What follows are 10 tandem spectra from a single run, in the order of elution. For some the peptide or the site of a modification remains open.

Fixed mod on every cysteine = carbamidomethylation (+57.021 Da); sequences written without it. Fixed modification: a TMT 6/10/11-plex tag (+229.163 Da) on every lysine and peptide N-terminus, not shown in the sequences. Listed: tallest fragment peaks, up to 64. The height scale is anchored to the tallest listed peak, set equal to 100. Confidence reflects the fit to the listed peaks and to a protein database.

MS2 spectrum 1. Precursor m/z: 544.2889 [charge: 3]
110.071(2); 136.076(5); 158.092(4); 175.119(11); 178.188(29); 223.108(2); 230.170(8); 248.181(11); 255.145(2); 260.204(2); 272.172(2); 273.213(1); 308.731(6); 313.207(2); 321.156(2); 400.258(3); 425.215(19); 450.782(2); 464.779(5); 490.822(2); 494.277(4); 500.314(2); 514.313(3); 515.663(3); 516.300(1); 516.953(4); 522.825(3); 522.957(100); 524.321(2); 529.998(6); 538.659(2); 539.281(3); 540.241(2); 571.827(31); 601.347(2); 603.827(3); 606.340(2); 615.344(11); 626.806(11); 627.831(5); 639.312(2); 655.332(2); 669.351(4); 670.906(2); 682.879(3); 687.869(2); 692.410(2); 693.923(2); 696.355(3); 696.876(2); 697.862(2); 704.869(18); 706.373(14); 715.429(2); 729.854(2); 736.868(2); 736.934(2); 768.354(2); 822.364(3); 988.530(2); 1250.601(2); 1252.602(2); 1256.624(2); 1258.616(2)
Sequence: M(ox)KEEVDSYR (confidence 90%)
Molecular formula: C64[13C]8H117N15[15N]2O23S
Protein: Acetyl-CoA carboxylase 2 (ACACB, O00763)
Stretches of unproven order: K2-E3, S7-Y8
Interpreted peaks: imm Y (136.076) | y1-NH3 (158.092) | y1 (175.119) | intact tag (230.170) | y2-NH3 (321.156) | y3 (425.215) | p-CH4SO+++ (522.957) | y4 (540.241) | b6++ (603.827) | y8++ (627.831) | y5 (639.312) | y6 (768.354)

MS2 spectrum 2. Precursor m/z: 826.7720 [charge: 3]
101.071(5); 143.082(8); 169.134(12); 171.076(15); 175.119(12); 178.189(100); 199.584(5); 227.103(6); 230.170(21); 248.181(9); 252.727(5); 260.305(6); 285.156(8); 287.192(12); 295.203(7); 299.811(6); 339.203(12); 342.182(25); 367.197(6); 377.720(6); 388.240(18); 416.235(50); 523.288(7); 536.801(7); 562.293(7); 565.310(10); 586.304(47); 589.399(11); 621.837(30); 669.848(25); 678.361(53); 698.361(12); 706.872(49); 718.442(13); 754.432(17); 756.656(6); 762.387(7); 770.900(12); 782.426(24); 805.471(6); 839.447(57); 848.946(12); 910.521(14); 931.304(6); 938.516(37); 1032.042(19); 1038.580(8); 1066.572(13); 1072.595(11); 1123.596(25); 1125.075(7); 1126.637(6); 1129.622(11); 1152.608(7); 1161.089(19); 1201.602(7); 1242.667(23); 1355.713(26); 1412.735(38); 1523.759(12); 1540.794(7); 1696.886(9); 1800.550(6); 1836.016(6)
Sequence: GEP(ox)GPVGVQGP(ox)P(ox)GPAGEEGKR (confidence 75%)
Interpreted peaks: imm Q (101.071) | int P(ox)G-CO (143.082) | int P(ox)G (171.076) | y1 (175.119) | int P(ox)P(ox) (227.103) | intact tag (230.170) | int GVQ (285.156) | b1 (287.192) | y3++ (295.203) | int P(ox)GPV (367.197) | a2 (388.240) | b2 (416.235) | int P(ox)GPVGV (523.288) | y8++ (536.801) | y9++ (565.310) | b4 (586.304) | y3 (589.399) | y10++ (621.837) | y11-NH3++ (669.848) | y11++ (678.361) | y12-NH3++ (698.361) | y12++ (706.872) | y4 (718.442) | a6 (754.432) | y13-NH3++ (762.387) | y13++ (770.900) | b6 (782.426) | b7 (839.447) | y15++ (848.946) | a8 (910.521) | b8 (938.516) | y19++ (1032.042) | a9 (1038.580) | b9 (1066.572) | y8 (1072.595) | b10 (1123.596) | y9 (1129.622) | b20++ (1152.608) | y10 (1242.667) | y11 (1355.713) | y12 (1412.735) | y13-NH3 (1523.759) | y13 (1540.794) | y15 (1696.886)

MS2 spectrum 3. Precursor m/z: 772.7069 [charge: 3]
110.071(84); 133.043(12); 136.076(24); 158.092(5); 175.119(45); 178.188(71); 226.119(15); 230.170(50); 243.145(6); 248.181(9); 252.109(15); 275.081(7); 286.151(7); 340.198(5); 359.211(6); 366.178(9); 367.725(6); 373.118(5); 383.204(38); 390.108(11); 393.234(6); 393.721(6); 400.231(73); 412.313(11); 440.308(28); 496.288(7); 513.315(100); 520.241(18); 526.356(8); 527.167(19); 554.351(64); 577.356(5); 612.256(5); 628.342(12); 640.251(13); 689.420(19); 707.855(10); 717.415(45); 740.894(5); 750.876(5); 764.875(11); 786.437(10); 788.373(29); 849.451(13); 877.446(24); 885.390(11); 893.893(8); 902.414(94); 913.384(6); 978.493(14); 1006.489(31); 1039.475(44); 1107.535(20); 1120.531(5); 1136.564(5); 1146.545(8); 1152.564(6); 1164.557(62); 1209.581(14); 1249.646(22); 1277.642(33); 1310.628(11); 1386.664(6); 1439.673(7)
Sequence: PINYCETGLHNCDIPQR (confidence 99%)
Molecular formula: C95[13C]4H155N28[15N]O31S2
Protein: Nidogen-1 (NID1, P14543)
Stretches of unproven order: P1-I2, P15-Q16
Interpreted peaks: imm H (110.071) | imm C(cam) (133.043) | imm Y (136.076) | y1-NH3 (158.092) | y1 (175.119) | int PQ (226.119) | intact tag (230.170) | int HN (252.109) | int NC (275.081) | y2-NH3 (286.151) | y3-NH3 (383.204) | int NCD (390.108) | y3 (400.231) | a2 (412.313) | b2 (440.308) | y4-NH3 (496.288) | y4 (513.315) | y8++ (520.241) | a3 (526.356) | int HNCD (527.167) | b3 (554.351) | y5 (628.342) | a4 (689.420) | b10++ (707.855) | b4 (717.415) | b11++ (764.875) | y6 (788.373) | a5 (849.451) | b5 (877.446) | y7-NH3 (885.390) | b13-NH3++ (893.893) | y7 (902.414) | a6 (978.493) | b6 (1006.489) | y8 (1039.475) | b7 (1107.535) | a8 (1136.564) | b8-H2O (1146.545) | y9 (1152.564) | b8 (1164.557) | y10 (1209.581) | a9 (1249.646) | b9 (1277.642) | y11 (1310.628) | y12 (1439.673)

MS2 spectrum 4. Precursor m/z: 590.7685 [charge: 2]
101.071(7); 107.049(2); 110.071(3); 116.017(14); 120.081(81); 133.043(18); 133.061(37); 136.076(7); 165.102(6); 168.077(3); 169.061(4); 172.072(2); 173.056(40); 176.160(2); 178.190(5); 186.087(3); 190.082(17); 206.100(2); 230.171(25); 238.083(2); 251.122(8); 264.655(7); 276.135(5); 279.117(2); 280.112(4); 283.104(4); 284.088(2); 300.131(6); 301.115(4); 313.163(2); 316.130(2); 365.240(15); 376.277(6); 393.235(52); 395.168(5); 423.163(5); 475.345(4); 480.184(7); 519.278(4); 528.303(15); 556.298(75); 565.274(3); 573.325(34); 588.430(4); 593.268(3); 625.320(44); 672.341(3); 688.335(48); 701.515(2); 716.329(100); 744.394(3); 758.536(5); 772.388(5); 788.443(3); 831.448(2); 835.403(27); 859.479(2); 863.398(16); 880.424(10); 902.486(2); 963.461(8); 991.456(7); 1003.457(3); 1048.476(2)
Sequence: YYCFQGN (confidence 98%)
Molecular formula: C51[13C]4H74N11[15N]O15S
Protein: Hemopexin (HPX, P02790)
Stretches of unproven order: none
Interpreted peaks: imm Q (101.071) | imm F (120.081) | imm C(cam) (133.043) | y1 (133.061) | imm Y (136.076) | y2-H2O (172.072) | y2-NH3 (173.056) | int QG (186.087) | y2 (190.082) | intact tag (230.171) | int FQ (276.135) | y3-H2O (300.131) | y3-NH3 (301.115) | a1 (365.240) | b1 (393.235) | a2 (528.303) | b2 (556.298) | a3 (688.335) | b3 (716.329) | a4 (835.403) | b4 (863.398) | a5 (963.461) | b5 (991.456) | b6 (1048.476)

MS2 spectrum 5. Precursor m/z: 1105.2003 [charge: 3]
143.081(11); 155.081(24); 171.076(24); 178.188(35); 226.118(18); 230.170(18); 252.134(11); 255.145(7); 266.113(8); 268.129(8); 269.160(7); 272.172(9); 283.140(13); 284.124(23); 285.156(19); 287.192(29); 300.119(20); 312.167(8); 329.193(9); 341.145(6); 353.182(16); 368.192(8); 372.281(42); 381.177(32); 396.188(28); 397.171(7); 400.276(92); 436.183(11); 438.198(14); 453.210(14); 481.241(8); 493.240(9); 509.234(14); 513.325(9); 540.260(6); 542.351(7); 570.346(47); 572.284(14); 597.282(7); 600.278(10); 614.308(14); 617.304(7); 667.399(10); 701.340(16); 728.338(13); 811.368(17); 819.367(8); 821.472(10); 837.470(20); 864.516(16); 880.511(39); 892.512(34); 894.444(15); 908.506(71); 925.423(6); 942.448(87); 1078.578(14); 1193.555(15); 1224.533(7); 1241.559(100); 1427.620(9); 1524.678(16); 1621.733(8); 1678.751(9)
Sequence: GLP(ox)GPP(ox)GAP(ox)GPQGFQGPPGEP(ox)GEP(ox)GASGPMGPR (confidence 75%)
Interpreted peaks: int P(ox)G-CO (143.081) | int GP (155.081) | int P(ox)G (171.076) | int PQ (226.118) | intact tag (230.170) | int GPP (252.134) | y2-NH3 (255.145) | int PGE-H2O (266.113) | int P(ox)GP (268.129) | y2 (272.172) | int GPQ (283.140) | int PGE (284.124) | b1 (287.192) | int GEP(ox) (300.119) | y3-NH3 (312.167) | y3 (329.193) | a2 (372.281) | int P(ox)GPP(ox) (381.177) | int P(ox)GPQ (396.188) | int PGEP(ox) (397.171) | b2 (400.276) | int P(ox)GPP(ox)G (438.198) | int P(ox)GPQG (453.210) | int P(ox)GPP(ox)GA (509.234) | b3 (513.325) | y5-NH3 (540.260) | a4 (542.351) | b4 (570.346) | y6-NH3 (597.282) | int P(ox)GPQGF (600.278) | y6 (614.308) | b5 (667.399) | y7 (701.340) | y17++ (811.368) | b7 (837.470) | a8 (880.511) | b8 (908.506) | y10-NH3 (925.423) | y10 (942.448) | b10 (1078.578) | y13-NH3 (1224.533) | y13 (1241.559) | y15 (1427.620) | y16 (1524.678) | y17 (1621.733) | y18 (1678.751)

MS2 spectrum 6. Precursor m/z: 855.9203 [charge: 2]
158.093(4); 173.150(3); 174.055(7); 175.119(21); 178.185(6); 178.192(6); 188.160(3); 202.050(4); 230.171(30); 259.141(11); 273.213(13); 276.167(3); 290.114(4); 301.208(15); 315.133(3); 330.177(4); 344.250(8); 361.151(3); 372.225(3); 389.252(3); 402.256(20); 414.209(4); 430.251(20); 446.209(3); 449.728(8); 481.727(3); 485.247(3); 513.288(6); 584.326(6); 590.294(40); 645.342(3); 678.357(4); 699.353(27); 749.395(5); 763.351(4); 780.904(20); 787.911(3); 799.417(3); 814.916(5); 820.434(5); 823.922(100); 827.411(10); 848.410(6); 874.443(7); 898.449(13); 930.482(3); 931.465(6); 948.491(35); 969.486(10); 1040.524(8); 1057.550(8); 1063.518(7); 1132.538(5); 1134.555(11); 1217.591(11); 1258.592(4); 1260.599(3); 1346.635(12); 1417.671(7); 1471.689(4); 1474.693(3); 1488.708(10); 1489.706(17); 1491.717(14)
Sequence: AEM(ox)ADQAAAW(diox)LTR (confidence 90%)
Molecular formula: C69[13C]4H116N19[15N]O25S
Protein: Complement C4-B (C4B, P0C0L5)
Stretches of unproven order: A9-W10
Interpreted peaks: y1-NH3 (158.093) | y1 (175.119) | intact tag (230.171) | y2-NH3 (259.141) | a1 (273.213) | y2 (276.167) | b1 (301.208) | int ADQ (315.133) | int AAW(diox) (361.151) | y3-NH3 (372.225) | y3 (389.252) | a2 (402.256) | b2 (430.251) | b3-CH4SO (513.288) | b4-CH4SO (584.326) | y4-NH3 (590.294) | y5 (678.357) | b5-CH4SO (699.353) | y6 (749.395) | b5 (763.351) | y7 (820.434) | p-CH4SO++ (823.922) | b6-CH4SO (827.411) | b7-CH4SO (898.449) | y8-H2O (930.482) | y8-NH3 (931.465) | y8 (948.491) | b8-CH4SO (969.486) | b9-CH4SO (1040.524) | y9 (1063.518) | y10 (1134.555) | y11-CH4SO (1217.591) | b10-CH4SO (1258.592) | y12-CH4SO (1346.635) | b11-H2O (1417.671)

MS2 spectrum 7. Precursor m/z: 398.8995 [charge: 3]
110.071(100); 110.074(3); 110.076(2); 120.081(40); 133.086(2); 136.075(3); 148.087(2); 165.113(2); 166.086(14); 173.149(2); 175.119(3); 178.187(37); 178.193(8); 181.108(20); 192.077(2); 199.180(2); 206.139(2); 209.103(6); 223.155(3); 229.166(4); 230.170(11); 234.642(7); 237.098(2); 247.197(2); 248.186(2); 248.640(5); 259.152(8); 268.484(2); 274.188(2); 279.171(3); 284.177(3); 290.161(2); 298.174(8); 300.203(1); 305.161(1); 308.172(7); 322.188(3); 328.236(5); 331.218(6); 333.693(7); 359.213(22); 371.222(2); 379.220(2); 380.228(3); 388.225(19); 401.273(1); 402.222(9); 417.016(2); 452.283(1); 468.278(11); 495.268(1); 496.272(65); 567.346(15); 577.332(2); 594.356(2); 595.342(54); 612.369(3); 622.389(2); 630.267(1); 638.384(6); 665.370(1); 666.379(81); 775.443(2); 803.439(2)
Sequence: EHVAHLLF (confidence 99%)
Molecular formula: C54[13C]4H88N13[15N]O13
Protein: Alpha-1-acid glycoprotein 2 (ORM2, P19652)
Stretches of unproven order: none
Interpreted peaks: imm H (110.071) | imm F (120.081) | y1 (166.086) | int AH-CO (181.108) | int AH (209.103) | intact tag (230.170) | b2++ (248.640) | y2 (279.171) | b3++ (298.174) | int HVA (308.172) | int AHL (322.188) | a1 (331.218) | b4++ (333.693) | b1 (359.213) | b5++ (402.222) | a2 (468.278) | b2 (496.272) | a3 (567.346) | b3-H2O (577.332) | b3 (595.342) | a4 (638.384) | b4 (666.379) | a5 (775.443) | b5 (803.439)

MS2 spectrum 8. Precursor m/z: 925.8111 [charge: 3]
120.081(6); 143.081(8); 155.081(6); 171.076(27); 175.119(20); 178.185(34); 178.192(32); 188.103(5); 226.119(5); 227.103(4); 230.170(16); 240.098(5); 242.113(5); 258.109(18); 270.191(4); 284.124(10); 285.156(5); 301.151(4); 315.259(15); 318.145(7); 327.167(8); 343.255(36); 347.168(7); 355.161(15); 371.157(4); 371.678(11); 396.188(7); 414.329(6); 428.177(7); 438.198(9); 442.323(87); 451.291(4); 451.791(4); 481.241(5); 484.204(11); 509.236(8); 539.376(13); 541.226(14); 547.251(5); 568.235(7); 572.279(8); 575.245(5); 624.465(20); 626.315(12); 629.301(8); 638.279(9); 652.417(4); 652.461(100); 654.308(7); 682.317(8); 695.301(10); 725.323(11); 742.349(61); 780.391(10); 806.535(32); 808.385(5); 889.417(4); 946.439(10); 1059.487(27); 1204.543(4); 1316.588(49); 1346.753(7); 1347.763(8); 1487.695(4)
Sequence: IVPLPGP(ox)P(ox)GAEGLP(ox)GSP(ox)GFP(ox)GPQGDR (confidence 60%) / IVPLP(ox)GPP(ox)GAEGLP(ox)GSP(ox)GFP(ox)GPQGDR (confidence 10%)
The fragments leave the site open.
Interpreted peaks (best match): imm F (120.081) | int GP(ox)-CO (143.081) | int PG (155.081) | int GP(ox) (171.076) | y1 (175.119) | int PQ (226.119) | int P(ox)P(ox) (227.103) | intact tag (230.170) | int GAE-H2O (240.098) | int P(ox)GA (242.113) | int GAE (258.109) | int GP(ox)P(ox) (284.124) | a1 (315.259) | int P(ox)GF (318.145) | b1 (343.255) | y3 (347.168) | int P(ox)P(ox)GA (355.161) | int P(ox)GAE (371.157) | y7++ (371.678) | int P(ox)GPQ (396.188) | a2 (414.329) | int P(ox)GAEG (428.177) | int PGP(ox)P(ox)G (438.198) | b2 (442.323) | int P(ox)P(ox)GAE (484.204) | int PGP(ox)P(ox)GA (509.236) | b3 (539.376) | int P(ox)P(ox)GAEG (541.226) | int P(ox)GPQGD (568.235) | y5 (572.279) | int P(ox)GSP(ox)GF (575.245) | a4 (624.465) | y6 (629.301) | b4 (652.461) | y7-NH3 (725.323) | y7 (742.349) | b6 (806.535) | y8 (889.417) | y9 (946.439) | y10 (1059.487) | y13 (1316.588) | b12 (1346.753) | b12 M+1 (1347.763)

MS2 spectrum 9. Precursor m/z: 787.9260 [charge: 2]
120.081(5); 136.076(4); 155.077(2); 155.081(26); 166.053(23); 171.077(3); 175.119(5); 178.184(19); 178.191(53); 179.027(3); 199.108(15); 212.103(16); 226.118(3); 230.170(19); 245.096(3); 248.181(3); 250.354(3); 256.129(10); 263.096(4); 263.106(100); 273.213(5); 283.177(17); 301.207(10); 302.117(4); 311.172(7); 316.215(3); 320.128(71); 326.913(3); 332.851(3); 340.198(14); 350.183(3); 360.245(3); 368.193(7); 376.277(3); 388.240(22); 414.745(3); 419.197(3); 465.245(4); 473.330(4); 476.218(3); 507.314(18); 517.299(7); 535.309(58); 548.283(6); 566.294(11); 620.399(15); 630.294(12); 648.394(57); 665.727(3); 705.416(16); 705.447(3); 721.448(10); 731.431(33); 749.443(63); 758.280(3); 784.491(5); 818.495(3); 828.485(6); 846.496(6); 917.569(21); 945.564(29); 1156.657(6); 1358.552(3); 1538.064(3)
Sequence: ASFITPVPGGVGPM(ox) (confidence 98%)
Molecular formula: C69[13C]4H116N15[15N]O20S
Protein: C-1-tetrahydrofolate synthase, cytoplasmic (MTHFD1, P11586)
Stretches of unproven order: P8-G9
Interpreted peaks: imm F (120.081) | int PG (155.081) | y1 (166.053) | y2-CH4SO (199.108) | int PGG (212.103) | intact tag (230.170) | y2-H2O (245.096) | y3-CH4SO (256.129) | y2 (263.106) | a1 (273.213) | b1 (301.207) | y3-H2O (302.117) | int VPGG (311.172) | y3 (320.128) | a2 (360.245) | int PGGVG (368.193) | b2 (388.240) | y4 (419.197) | int PGGVGP (465.245) | y5 (476.218) | a3 (507.314) | b3-H2O (517.299) | b3 (535.309) | y7-CH4SO (566.294) | a4 (620.399) | y7 (630.294) | b4 (648.394) | a5 (721.448) | b5-H2O (731.431) | b5 (749.443) | a6 (818.495) | b6-H2O (828.485) | b6 (846.496) | a7 (917.569) | b7 (945.564) | b10 (1156.657)

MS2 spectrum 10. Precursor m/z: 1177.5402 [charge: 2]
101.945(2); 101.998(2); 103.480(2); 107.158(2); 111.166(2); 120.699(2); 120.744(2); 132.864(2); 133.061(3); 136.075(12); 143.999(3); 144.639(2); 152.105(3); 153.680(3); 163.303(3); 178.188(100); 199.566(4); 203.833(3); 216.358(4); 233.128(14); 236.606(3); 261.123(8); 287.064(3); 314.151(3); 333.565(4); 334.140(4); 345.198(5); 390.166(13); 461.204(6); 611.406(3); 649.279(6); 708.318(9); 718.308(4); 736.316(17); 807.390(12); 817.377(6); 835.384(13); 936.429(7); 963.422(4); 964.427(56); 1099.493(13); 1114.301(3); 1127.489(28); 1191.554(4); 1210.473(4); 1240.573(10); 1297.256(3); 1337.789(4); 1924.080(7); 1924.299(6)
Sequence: DGSCSVEYIPYEAGTYSLN (confidence 90%)
Molecular formula: C100[13C]4H153N22[15N]O37S
Protein: Filamin-A (FLNA, P21333)
Stretches of unproven order: G2-C4, P10-L18
Interpreted peaks: y1 (133.061) | imm Y (136.075) | b1 (345.198) | int PYE (390.166) | int PYEA (461.204) | b4 (649.279) | y7-NH3 (708.318) | b5-H2O (718.308) | b5 (736.316) | a6 (807.390) | b6-H2O (817.377) | b6 (835.384) | a7 (936.429) | b7 (964.427) | a8 (1099.493) | b8 (1127.489) | b9 (1240.573)

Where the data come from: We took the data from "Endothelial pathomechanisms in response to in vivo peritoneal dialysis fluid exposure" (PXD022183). organism=Homo sapiens. For digestion, trypsin was used. The instrument was Q Exactive, and the fragmentation method was HCD.